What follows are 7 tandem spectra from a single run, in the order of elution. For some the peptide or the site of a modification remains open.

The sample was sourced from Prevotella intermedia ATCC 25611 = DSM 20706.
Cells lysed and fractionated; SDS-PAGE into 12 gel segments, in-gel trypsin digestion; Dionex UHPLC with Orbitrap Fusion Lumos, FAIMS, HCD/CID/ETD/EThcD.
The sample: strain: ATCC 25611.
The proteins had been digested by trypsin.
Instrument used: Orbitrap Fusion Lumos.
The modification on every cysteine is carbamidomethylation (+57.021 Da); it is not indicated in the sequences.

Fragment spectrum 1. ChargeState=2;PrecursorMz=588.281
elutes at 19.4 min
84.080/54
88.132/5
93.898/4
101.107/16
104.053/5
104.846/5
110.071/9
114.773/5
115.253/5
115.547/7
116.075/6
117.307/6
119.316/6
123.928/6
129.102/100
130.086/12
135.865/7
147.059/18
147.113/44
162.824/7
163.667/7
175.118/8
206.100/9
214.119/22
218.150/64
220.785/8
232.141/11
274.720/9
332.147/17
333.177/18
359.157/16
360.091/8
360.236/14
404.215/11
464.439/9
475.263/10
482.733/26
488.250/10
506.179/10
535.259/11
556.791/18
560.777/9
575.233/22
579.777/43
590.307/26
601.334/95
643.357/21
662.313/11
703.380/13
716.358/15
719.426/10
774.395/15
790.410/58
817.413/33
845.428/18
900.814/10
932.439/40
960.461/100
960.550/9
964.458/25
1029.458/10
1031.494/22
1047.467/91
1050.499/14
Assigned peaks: nothing assigned
Candidates, best first: unidentified
Precursor neutral mass: 1174.547 Da

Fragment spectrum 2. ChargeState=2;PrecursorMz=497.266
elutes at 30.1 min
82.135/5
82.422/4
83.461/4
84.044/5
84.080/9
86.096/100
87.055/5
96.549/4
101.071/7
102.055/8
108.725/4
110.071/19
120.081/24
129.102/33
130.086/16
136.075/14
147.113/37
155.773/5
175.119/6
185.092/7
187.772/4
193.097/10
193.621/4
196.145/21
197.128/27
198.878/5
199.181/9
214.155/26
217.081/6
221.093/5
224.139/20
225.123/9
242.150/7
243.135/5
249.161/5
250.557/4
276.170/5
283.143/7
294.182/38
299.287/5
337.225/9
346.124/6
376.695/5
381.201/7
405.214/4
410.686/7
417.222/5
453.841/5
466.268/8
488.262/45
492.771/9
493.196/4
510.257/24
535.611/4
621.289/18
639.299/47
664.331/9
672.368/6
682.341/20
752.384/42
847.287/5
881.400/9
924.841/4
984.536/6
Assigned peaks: y1+ +K = 147.113, y2+ +F = 294.182, y4+ +SE = 510.257, y5+ +E = 639.299, y6+ +I = 752.384, y6++ = 376.695, b2+ +QL = 242.150, y1-H2O+ = 129.102, y1-NH3+ = 130.086, y2-H2O+ = 276.170, y3-H2O+ = 405.214, y5-H2O+ = 621.289, b2-H2O+ = 224.139, b2-NH3+ = 225.123, b3-H2O+ = 337.225, b4-H2O+ = 466.268, b6-H2O+ = 682.341, a1+ = 101.071, a2+ = 214.155, p-H2O++ = 488.262, int ES = 217.081, int IE = 243.135, int ESE = 346.124, int ESEF = 493.196, imm. E-H2O = 84.044, imm. K-NH3 = 84.080, imm. L/I = 86.096, imm. E = 102.055, imm. F = 120.081
Candidates, best first:
* QLIESEFK (probable)
Modifications: none; Bond coverage: 5 of 7; Precursor neutral mass: 992.517 Da

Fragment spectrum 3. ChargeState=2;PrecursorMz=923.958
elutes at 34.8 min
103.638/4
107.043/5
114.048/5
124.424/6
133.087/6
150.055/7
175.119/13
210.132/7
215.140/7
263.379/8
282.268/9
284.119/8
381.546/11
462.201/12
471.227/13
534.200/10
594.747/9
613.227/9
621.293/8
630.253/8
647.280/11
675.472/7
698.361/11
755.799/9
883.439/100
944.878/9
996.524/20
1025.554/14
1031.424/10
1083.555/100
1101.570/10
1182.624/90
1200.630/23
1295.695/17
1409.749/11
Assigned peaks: nothing assigned
Candidates, best first: none found
Precursor neutral mass: 1845.901 Da

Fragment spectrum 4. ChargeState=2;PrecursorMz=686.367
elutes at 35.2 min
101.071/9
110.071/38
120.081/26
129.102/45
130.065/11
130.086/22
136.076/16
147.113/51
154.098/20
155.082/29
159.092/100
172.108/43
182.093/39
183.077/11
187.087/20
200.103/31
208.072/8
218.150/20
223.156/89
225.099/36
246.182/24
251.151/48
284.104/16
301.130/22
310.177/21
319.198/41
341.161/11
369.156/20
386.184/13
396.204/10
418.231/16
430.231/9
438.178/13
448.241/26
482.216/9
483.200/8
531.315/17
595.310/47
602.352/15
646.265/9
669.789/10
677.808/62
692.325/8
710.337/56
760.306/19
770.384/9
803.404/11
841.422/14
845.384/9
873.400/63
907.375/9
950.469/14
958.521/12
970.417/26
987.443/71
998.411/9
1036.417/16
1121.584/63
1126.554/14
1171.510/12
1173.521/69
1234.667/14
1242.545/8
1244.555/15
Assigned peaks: y1+ +K = 147.113, y2+ +V = 246.182, y4+ +GD = 418.231, y5+ +L = 531.315, y6+ +A = 602.352, y9+ +DQL = 958.521, y10+ +Y = 1121.584, y11+ +I = 1234.667, b2+ +HI = 251.151, b6+ = 770.384, b7+ +A = 841.422, b10+ +LGD = 1126.554, y1-H2O+ = 129.102, y1-NH3+ = 130.086, b3-H2O+ = 396.204, a2+ = 223.156, imm. Q = 101.071, imm. H = 110.071, imm. Y = 136.076
Candidates, best first:
* HIYDQLALGDVK (probable)
Modifications: none; Bond coverage: 8 of 11; Precursor neutral mass: 1370.719 Da
Probable co-eluting peptide: QAWNYDFETAK (2+), giving b2+ = 200.103, y2+ = 218.150, y3+ = 319.198, b3+ = 386.184, y4+ = 448.241, y5+ = 595.310, y6+ = 710.337, y7+ = 873.400, y8+ = 987.443, y9+ = 1173.521, y10+ = 1244.555

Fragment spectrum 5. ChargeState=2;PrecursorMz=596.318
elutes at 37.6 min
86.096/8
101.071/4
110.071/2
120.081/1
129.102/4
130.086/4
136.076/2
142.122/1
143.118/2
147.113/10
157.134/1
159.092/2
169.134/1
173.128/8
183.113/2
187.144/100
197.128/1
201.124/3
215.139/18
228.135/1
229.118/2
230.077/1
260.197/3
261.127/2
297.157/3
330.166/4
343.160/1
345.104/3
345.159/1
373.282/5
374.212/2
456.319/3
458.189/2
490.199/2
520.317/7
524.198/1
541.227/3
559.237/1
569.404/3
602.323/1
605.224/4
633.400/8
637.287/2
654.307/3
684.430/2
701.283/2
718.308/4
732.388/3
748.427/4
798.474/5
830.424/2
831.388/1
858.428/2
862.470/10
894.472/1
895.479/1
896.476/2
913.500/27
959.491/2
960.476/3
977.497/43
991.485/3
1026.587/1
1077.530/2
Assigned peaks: nothing assigned
Candidates, best first: unknown
Precursor neutral mass: 1190.621 Da

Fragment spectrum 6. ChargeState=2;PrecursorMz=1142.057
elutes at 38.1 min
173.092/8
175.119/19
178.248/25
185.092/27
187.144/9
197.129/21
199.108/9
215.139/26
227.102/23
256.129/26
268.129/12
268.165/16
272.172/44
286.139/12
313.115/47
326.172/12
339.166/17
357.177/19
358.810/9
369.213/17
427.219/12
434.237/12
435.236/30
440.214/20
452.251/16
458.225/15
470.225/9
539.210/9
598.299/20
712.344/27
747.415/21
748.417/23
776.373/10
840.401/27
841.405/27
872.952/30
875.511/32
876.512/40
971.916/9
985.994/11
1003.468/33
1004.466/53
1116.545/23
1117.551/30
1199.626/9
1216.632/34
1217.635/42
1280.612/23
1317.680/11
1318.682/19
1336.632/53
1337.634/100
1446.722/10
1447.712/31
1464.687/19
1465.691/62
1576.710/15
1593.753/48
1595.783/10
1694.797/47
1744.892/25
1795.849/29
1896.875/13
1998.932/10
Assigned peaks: nothing assigned
Candidates, best first: no reliable match
Precursor neutral mass: 2282.099 Da
Seems to contain ions of: ITATTTTQQGYLYQNYYPR (2+), giving y1+ = 175.119, b2+ = 215.139, y2+ = 272.172, y3+ = 435.236, y4+ = 598.299, y5+ = 712.344, y6+ = 840.401, y7+ = 1003.468, y8+ = 1116.545, y10+ = 1336.632, y11+ = 1464.687

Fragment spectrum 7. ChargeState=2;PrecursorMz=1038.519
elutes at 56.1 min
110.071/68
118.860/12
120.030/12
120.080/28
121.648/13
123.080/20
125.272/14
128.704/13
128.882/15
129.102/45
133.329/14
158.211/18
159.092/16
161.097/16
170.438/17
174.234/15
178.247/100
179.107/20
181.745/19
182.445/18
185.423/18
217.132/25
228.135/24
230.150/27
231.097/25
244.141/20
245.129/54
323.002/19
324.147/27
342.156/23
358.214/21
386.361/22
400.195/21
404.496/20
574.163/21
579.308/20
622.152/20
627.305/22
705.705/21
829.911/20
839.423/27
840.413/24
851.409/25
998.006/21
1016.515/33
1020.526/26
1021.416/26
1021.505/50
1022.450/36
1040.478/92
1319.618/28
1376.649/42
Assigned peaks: nothing assigned
Candidates, best first: unknown
Precursor neutral mass: 2075.023 Da